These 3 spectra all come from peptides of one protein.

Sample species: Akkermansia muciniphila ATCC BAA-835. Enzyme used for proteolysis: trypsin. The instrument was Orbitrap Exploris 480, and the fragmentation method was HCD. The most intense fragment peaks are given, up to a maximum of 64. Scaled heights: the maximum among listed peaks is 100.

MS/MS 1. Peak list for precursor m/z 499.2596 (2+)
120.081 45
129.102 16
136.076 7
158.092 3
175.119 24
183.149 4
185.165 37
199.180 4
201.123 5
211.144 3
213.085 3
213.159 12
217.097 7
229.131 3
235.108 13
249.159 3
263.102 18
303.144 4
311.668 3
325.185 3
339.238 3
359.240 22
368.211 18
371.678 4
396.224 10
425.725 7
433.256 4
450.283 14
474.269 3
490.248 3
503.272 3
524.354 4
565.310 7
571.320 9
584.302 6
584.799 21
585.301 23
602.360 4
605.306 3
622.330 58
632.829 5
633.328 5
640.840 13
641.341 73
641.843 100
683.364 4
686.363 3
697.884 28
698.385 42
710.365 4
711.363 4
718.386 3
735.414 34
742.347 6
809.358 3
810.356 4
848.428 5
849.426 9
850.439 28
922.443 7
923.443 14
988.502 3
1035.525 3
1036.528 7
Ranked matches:
1. FDIGDFKR - 99%
Fragment matches: y(5) 622.330; F immonium 120.081; y(6) 735.414; y(7) 850.439; y(1) 175.119; b(2) 263.102; y(6)^2 368.211; y(3) 450.283; a(2) 235.108; y(7)^2 425.725; y(4) 565.310; y(3)-NH3 433.256; y(1)-NH3 158.092; prec-H2O^2 490.248; y(5)^2 311.668; y(5)-NH3 605.306; y(6)-NH3 718.386
Probably mixed in: VLLYRYNPDLAR (3+, m/z 498.28): b(2) 213.159; y(3) 359.240; y(4) 474.269; y(5) 571.320; y(7) 848.428

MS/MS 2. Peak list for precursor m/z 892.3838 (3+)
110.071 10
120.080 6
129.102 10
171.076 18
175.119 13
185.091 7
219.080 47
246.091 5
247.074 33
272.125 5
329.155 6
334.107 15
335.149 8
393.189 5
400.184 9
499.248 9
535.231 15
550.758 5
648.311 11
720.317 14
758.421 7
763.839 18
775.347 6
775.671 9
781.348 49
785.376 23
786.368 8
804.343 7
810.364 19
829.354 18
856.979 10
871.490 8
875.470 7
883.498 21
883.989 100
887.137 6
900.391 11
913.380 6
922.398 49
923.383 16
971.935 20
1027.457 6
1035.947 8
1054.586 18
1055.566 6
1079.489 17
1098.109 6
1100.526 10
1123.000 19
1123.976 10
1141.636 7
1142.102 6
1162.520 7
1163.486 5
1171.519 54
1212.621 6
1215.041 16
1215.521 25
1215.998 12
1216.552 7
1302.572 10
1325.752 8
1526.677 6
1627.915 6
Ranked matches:
1. DMSPSSQVWMSHSDTVDHLAEGCR - 99%
Fragment matches: y(21)^2 1171.519; y(21)^3 781.348; y(16)^2 922.398; a(2) 219.080; b(2) 247.074; y(11) 1215.521; y(7) 785.376; y(17)^2 971.935; y(20)^2 1123.000; y(22)^3 810.364; y(14)^2 763.839; y(15)^2 829.354; y(19)^2 1079.489; y(22)^2 1215.041; y(5) 535.231; b(3) 334.107; y(13)^2 720.317; y(1) 175.119; y(8) 900.391; y(6) 648.311; y(10) 1100.526; H immonium 110.071; y(12) 1302.572; internal PSSQ 400.184; internal PSSQV 499.248; y(3) 335.149; y(18)^2 1035.947; y(21)-H2O^2 1162.520; internal SP 185.091; y(18)-NH3^2 1027.457; y(14) 1526.677; y(16)-H2O^2 913.380; y(10)^2 550.758; y(7)^2 393.189; internal SPS 272.125

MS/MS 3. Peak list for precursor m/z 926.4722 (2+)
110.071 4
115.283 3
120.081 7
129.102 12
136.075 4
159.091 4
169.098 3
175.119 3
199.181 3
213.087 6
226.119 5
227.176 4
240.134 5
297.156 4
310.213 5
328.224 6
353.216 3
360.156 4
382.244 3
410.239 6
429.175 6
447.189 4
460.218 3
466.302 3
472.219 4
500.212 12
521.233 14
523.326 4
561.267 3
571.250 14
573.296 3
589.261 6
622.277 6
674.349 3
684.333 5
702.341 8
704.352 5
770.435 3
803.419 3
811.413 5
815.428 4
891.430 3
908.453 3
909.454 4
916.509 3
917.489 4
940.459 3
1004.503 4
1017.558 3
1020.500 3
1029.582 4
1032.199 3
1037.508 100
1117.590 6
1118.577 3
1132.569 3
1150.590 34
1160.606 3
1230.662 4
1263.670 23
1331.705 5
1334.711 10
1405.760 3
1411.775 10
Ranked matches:
1. EYGPAALLPETCVGLYR - 99%
Fragment matches: y(9) 1037.508; y(10) 1150.590; y(11) 1263.670; b(6)-H2O 571.250; b(5)-H2O 500.212; y(12) 1334.711; b(7) 702.341; b(6) 589.261; b(4)-H2O 429.175; internal PAA 240.134; b(7)-H2O 684.333; y(7) 811.413; internal GPA 226.119; b(8) 815.428; internal LL 227.176; internal GPAA 297.156; b(4) 447.189; Y immonium 136.075; y(1) 175.119; internal PAAL 353.216; y(8) 940.459; internal LL-CO 199.181; a(7) 674.349; internal PA 169.098; a(6) 561.267; internal PAALL 466.302; y(13) 1405.760

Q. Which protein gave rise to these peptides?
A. GMP synthase (glutamine-hydrolyzing) (Amuc_0738, B2UQ39).

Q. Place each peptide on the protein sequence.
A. EYGPAALLPETCVGLYR (102-118), DMSPSSQVWMSHSDTVDHLAEGCR (119-142), FDIGDFKR (193-200).

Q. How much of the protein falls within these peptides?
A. 49 of 507 residues; coverage 10%.